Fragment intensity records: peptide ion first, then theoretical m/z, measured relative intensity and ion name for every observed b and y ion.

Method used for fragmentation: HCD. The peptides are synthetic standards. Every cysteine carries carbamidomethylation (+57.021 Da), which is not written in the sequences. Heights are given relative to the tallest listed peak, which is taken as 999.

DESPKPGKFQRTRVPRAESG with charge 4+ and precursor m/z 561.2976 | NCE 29
245.077 334 b2
332.109 72 b3
509.939 18 b13³⁺
557.780 36 b10²⁺
562.645 407 y15³⁺
605.343 103 y16³⁺
637.694 999 y17³⁺
666.705 742 y18³⁺
709.719 28 y19³⁺
843.463 74 y15²⁺

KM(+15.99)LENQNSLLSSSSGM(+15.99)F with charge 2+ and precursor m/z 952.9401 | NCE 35
166.086 162 y1
276.138 98 b2
313.122 999 y2
370.143 462 y3
389.222 124 b3
457.175 212 y4
481.224 201 b8²⁺
518.264 176 b4
544.207 227 y5
594.308 89 b10²⁺
631.239 220 y6
632.307 201 b5
718.271 176 y7
944.439 106 y9
961.441 232 b8
1074.525 281 b9
1187.609 192 b10

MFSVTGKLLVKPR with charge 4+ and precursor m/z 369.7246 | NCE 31
136.589 33 y2²⁺
175.119 226 y1
200.637 12 y3²⁺
250.171 20 y4²⁺
272.172 714 y2
279.116 47 b2
285.204 5 y7³⁺
304.211 10 y8³⁺
306.713 40 y5²⁺
337.894 59 y9³⁺
363.255 124 y6²⁺
366.148 33 b3
370.917 30 y10³⁺
399.927 31 y11³⁺
400.267 612 y3
427.303 156 y7²⁺
448.950 25 y12³⁺
455.813 344 y8²⁺
499.335 675 y4
506.337 999 y9²⁺
555.872 308 y10²⁺
599.388 499 y11²⁺
612.419 760 y5
725.503 523 y6
751.381 7 b7
853.598 33 y7
864.465 16 b8
910.620 97 y8
1011.667 77 y9

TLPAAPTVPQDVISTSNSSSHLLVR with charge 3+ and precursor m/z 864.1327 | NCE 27
215.139 69 b2
383.229 27 b4
454.266 82 b5
644.336 31 y12²⁺
920.482 807 y17²⁺
970.016 91 y18²⁺
1012.553 21 y9
1020.540 46 y19²⁺
1069.066 999 y20²⁺
1099.585 63 y10
1104.585 209 y21²⁺
1140.103 96 y22²⁺
1188.630 206 y23²⁺
1287.665 91 y12
1400.749 30 y13
1839.956 25 y17

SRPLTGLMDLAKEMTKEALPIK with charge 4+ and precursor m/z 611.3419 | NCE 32
147.113 258 y1
244.140 88 b2
260.197 46 y2
306.677 43 b6²⁺
357.250 425 y3
363.219 100 b7²⁺
399.758 66 y7²⁺
428.739 44 b8²⁺
453.595 30 y12³⁺
454.277 114 b4
470.334 49 y4
486.253 144 b9²⁺
491.290 126 y13³⁺
515.802 31 y9²⁺
529.632 84 y14³⁺
541.371 121 y5
542.795 34 b10²⁺
555.325 93 b5
573.312 240 y15³⁺
578.313 29 b11²⁺
611.007 56 y16³⁺
612.346 999 b6
630.014 41 y17³⁺
634.666 70 b17³⁺
644.371 182 y11²⁺
658.345 32 b18³⁺
670.413 218 y6
679.889 396 y12²⁺
696.039 44 b19³⁺
706.882 88 b13²⁺
725.430 787 b7
728.390 97 b20³⁺
736.431 255 y13²⁺
766.085 38 b21³⁺
772.402 72 b14²⁺
793.945 684 y14²⁺
798.508 59 y7
822.926 57 b15²⁺
856.471 96 b8
859.465 510 y15²⁺
886.974 40 b16²⁺
899.556 36 y8
944.518 73 y17²⁺
971.498 246 b9
1030.597 67 y9
1043.555 75 b19²⁺
1155.619 54 b11
1159.639 88 y10

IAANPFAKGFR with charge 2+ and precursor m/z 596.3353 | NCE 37
175.119 109 y1
185.128 576 b2
256.166 175 b3
289.674 4 y5²⁺
322.187 22 y2
363.208 57 y6²⁺
370.208 42 b4
379.209 170 y3
411.735 539 y7²⁺
467.261 6 b5
468.756 88 y8²⁺
504.275 56 y9²⁺
507.304 130 y4
539.793 77 y10²⁺
578.341 284 y5
725.409 205 y6
822.462 999 y7
936.505 173 y8
1007.542 232 y9
1078.579 100 y10

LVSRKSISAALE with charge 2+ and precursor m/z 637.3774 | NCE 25
148.060 100 y1
213.160 193 b2
261.145 274 y2
300.192 15 b3
332.182 52 y3
392.756 9 b7²⁺
403.219 27 y4
436.272 18 b8²⁺
456.293 28 b4
471.790 90 b9²⁺
490.251 38 y5
507.309 586 b10²⁺
531.301 40 y10²⁺
563.851 999 b11²⁺
580.835 24 y11²⁺
584.388 38 b5
603.335 13 y6
671.420 38 b6
784.504 109 b7
818.462 6 y8
871.536 45 b8
942.573 83 b9
1013.610 173 b10
1061.595 35 y10
1126.694 27 b11